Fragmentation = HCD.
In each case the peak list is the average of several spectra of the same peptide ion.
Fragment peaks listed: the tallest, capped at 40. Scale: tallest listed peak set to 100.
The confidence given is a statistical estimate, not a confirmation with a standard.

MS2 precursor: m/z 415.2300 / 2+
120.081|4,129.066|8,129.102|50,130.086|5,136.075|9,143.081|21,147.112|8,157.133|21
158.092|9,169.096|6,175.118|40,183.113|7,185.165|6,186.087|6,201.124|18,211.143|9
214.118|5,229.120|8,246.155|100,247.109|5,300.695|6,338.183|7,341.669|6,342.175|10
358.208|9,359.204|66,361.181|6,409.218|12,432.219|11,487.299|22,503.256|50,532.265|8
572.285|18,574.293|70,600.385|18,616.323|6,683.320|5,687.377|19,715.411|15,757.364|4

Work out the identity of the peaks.
| m/z | ion |
|---|---|
| 246.155 | y2 |
| 574.293 | y6 |
| 503.256 | y5 |
| 175.118 | y1 |
| 143.081 | b2 |
| 687.377 | y7 |
| 432.219 | y4 |
| 158.092 | y1-NH3 |
| 361.181 | y3 |
| 214.118 | int(AAA) |

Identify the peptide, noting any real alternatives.
AALAAADAR (confident)

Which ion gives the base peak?
m/z 246.155 corresponds to y2, i.e. the last 2 residues (AR), charge 1+.